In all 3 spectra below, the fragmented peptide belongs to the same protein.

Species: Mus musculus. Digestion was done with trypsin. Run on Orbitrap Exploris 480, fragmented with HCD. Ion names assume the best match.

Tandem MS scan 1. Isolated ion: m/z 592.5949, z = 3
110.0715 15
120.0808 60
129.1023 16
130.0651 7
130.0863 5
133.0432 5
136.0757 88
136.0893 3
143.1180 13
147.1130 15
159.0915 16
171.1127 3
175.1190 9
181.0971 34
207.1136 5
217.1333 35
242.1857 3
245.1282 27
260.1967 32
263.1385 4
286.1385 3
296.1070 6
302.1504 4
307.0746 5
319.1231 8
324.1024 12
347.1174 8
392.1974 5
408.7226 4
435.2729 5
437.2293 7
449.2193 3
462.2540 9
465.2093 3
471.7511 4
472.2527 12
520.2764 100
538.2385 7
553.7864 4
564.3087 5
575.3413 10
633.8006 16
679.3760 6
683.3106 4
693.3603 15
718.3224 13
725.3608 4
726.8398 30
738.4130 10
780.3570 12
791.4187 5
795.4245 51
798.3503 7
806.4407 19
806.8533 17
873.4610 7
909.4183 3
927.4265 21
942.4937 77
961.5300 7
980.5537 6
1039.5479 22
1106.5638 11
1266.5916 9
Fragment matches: 175.1190 y1+; 435.2729 y3+; 564.3087 y4+; 693.3603 y5+; 806.4407 y6+; 472.2527 y7++; 1106.5638 y8+; 553.7864 y8++; 1266.5916 y9+; 633.8006 y9++; 726.8398 y10++; 806.8533 y11++; 538.2385 y11+++; 324.1024 b2+; 718.3224 y10-NH3++; 798.3503 y11-NH3++; 296.1070 a2+; 110.0715 imm(H); 120.0808 imm(F); 133.0432 imm(C(cam)); 136.0757 imm(Y); 159.0915 imm(W)
Hits:
- YC[+57.0215]WC[+57.0215]YHLEEIFR (99%)
Another precursor seems to contribute: RC[+57.0215]LFTLLGHLDYIR [z=3] - 679.3760 y5+; 791.4187 b6+; 873.4610 y7+; 961.5300 b8+

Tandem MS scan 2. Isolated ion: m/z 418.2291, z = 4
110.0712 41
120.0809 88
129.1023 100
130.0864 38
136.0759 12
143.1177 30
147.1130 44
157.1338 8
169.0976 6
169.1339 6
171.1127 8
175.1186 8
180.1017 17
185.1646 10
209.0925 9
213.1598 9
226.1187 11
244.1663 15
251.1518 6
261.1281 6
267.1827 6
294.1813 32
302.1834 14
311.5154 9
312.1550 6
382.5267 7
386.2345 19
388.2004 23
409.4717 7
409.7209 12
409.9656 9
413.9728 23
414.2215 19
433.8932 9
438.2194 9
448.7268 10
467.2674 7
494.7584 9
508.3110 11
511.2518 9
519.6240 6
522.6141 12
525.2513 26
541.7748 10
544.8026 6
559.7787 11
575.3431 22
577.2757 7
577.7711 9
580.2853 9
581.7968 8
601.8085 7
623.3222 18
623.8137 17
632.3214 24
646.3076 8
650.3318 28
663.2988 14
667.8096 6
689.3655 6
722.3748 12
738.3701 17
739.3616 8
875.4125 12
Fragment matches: 147.1130 y1+; 294.1813 y2+; 508.3110 y4+; 738.3701 y6+; 438.2194 y7++; 494.7584 y8++; 601.8085 y10++; 650.3318 y11++; 433.8932 y11+++; 311.5154 b8+++; 581.7968 b10++; 388.2004 b10+++; 632.3214 b11++; 129.1023 y1-H2O+; 130.0864 y1-NH3+; 226.1187 b2-NH3+; 623.3222 b11-H2O++; 623.8137 b11-NH3++; 413.9728 p-NH3++++; 185.1646 int VL-CO; 213.1598 int VL; 251.1518 int LH; 312.1550 int PDV; 110.0712 imm(H); 120.0809 imm(F); 414.2215 p-NH3++++ isotope
Hits:
- NKKPDVLHDDTIFK (99%)

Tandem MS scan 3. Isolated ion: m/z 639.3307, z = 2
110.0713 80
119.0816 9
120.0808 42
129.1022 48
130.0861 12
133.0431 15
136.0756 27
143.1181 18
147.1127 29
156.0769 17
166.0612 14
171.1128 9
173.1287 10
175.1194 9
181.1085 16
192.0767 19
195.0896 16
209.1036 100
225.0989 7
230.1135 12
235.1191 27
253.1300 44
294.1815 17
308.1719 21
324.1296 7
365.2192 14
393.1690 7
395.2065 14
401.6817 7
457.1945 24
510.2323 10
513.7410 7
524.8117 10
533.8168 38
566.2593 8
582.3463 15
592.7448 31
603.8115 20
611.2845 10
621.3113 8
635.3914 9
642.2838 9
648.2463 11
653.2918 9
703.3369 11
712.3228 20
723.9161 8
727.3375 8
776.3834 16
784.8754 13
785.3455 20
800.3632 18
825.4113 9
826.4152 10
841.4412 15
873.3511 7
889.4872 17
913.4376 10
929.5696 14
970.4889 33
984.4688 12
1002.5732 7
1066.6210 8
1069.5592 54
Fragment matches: 147.1127 y1+; 294.1815 y2+; 365.2192 y3+; 841.4412 y7+; 970.4889 y8+; 1069.5592 y9+; 603.8115 y10++; 209.1036 b2+; 308.1719 b3+; 653.2918 b6+; 800.3632 b7+; 913.4376 b8+; 129.1022 y1-H2O+; 130.0861 y1-NH3+; 181.1085 a2+; 110.0713 imm(H); 120.0808 imm(F)
Hits:
- AHVETDFIAFK (99%)

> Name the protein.
Caspase-12 (Casp12, O08736).

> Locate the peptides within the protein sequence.
NKKPDVLHDDTIFK (263-276), AHVETDFIAFK (336-346), YCWCYHLEEIFR (375-386).

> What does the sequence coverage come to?
37 of the 419 residues, or 9%.